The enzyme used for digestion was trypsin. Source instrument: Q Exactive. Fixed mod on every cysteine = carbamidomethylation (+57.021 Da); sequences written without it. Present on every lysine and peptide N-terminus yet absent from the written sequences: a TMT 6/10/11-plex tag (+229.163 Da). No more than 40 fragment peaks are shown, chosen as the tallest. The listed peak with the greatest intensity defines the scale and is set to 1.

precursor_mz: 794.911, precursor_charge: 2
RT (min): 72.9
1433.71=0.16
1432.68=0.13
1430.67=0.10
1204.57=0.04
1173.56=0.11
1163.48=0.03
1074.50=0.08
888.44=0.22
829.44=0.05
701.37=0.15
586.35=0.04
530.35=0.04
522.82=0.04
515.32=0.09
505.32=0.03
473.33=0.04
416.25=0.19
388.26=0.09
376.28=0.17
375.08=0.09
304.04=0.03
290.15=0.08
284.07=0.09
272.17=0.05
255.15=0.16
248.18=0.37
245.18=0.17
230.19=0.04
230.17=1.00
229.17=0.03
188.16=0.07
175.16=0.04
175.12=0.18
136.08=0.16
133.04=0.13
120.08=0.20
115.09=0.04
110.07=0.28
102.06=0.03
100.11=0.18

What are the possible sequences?
WVADQSQCLPR (99%)

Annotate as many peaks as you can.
[(133.04, "Imm-C(cam)"), (175.12, "y1"), (230.17, "cleaved tag"), (255.15, "y2-17"), (272.17, "y2"), (388.26, "a1"), (416.25, "b1"), (515.32, "b2"), (586.35, "b3"), (701.37, "b4"), (829.44, "b5"), (888.44, "y7"), (1074.50, "y9"), (1173.56, "y10"), (1204.57, "b8")]

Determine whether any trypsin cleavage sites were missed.
No.

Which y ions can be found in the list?
y1, y2, y7, y9 and y10.

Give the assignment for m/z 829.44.
Assignment for m/z 829.44: b5, i.e. the first 5 residues (WVADQ), charge 1+.